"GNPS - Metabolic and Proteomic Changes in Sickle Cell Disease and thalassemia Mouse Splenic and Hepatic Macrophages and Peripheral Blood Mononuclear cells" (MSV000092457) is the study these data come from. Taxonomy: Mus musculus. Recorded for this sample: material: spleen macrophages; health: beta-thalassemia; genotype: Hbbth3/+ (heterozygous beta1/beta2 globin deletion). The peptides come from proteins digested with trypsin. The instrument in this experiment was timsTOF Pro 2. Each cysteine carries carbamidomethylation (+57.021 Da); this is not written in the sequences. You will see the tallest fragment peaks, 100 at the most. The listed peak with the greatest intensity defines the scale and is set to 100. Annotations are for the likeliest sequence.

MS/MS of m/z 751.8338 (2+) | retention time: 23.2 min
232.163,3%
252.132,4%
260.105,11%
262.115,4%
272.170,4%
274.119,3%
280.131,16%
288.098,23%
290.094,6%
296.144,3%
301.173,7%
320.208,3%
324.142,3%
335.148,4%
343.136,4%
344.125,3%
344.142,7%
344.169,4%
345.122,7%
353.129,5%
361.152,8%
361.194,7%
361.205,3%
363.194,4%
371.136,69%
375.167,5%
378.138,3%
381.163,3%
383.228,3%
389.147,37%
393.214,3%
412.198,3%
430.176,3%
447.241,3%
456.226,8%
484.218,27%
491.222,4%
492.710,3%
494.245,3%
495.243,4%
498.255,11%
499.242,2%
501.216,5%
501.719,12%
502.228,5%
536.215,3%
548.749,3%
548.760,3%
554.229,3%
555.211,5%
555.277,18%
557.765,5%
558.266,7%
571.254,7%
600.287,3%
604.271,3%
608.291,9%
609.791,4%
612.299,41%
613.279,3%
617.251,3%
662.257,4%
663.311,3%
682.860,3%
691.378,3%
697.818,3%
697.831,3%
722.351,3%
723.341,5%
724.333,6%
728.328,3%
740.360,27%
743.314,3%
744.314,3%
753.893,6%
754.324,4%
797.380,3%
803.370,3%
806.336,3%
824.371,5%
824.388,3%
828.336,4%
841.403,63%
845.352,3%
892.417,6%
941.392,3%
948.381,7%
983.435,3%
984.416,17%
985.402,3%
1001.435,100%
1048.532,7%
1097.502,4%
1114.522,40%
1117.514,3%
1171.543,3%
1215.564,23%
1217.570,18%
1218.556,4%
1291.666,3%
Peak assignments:
361.194	y2 +WR
498.255	y3 +H
555.277	y4 +G
612.299	y5 +G
740.360	y6 +Q
841.403	y7 +T
1001.435	y8 +C
501.216	y8 2+
1114.522	y9 +L
557.765	y9 2+
1215.564	y10 +T
608.291	y10 2+
288.098	b2 +(fo)-CV
389.147	b3 +T
502.228	b4 +L
662.257	b5 +C
948.381	b8 +TQG
344.169	y2-NH3
723.341	y6-NH3
824.388	y7-NH3
412.198	y7-H2O 2+
983.435	y8-H2O
984.416	y8-NH3
492.710	y8-NH3 2+
1097.502	y9-NH3
548.760	y9-H2O 2+
371.136	b3-H2O
484.218	b4-H2O
260.105	a2
361.152	a3
743.314	parent-NH3 2+
274.119	int(LC)
324.142	int(HW)
375.167	int(TLC)
381.163	int(GHW)
Best match: (fo)-CVTLCTQGGHWR
P(correct): 90%
Theoretical neutral mass: 1501.6555 Da
Error: -1.6 ppm
Bond coverage: 9 of 11
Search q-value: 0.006
Protein: Bone marrow proteoglycan (Prg2, Q61878)
Species: Mus musculus